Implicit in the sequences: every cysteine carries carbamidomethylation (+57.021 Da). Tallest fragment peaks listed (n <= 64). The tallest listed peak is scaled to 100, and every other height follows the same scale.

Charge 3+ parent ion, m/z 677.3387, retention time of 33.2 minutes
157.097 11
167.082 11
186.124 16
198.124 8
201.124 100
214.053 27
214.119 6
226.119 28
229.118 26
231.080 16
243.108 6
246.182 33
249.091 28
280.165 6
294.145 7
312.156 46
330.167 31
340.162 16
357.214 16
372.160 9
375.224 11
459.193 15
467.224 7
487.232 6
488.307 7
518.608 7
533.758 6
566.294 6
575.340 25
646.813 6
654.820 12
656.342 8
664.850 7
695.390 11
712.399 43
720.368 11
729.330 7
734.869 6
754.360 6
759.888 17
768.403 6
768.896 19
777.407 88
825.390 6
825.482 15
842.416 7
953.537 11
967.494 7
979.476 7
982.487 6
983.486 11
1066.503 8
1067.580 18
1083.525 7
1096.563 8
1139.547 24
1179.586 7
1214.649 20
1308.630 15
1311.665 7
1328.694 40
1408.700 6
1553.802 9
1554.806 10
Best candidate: DITM[+15.9949]PQNFNQIHSIEVK
Probability: 99%
PTMs: oxidation on M4; Formula: C88H140N24O29S; Theoretical neutral mass: 2028.9939 Da; Mass error: +0.2 ppm; Protein match: Uncharacterized protein (Fjoh_2067, A5FI73); Location: 1094-1110; Species: Flavobacterium johnsoniae; Observed mass: 2028.994 Da; Order not shown by the fragments: D1-I2, P5-Q6, V16-K17
Annotated peaks: a2 201.124, y13 2+ 777.407, b3-H2O 312.156, y6 712.399, y11 1328.694, y2 246.182, b3 330.167, TM[+15.9949] internal 249.091, PQ internal 226.119, b2 229.118, y5 575.340, y10 1214.649, y13-NH3 2+ 768.896, y9 1067.580, TM[+15.9949]-H2O internal 231.080, PQN internal 340.162, y3-H2O 357.214, b4-H2O 459.193, y7 825.482, y3 375.224, y8 953.537, y12-NH3 2+ 720.368, y13 isotope 1554.806, y13 1553.802, y11-NH3 2+ 656.342, PQ-CO internal 198.124, y11 2+ 664.850, PQNFNQ internal 729.330, y4 488.307, HSIE internal 467.224, y11-NH3 1311.665, y14-NH3 2+ 842.416, PQNF internal 487.232, QN internal 243.108, y13-H2O 2+ 768.403

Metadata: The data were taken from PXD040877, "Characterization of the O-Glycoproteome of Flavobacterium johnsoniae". Species: Flavobacterium johnsoniae UW101. The sample: strain: UW101; extract: SDS-PAGE gel bands, trypsin digest. Peptides were generated by digestion with trypsin. Instrument | Orbitrap Fusion Lumos.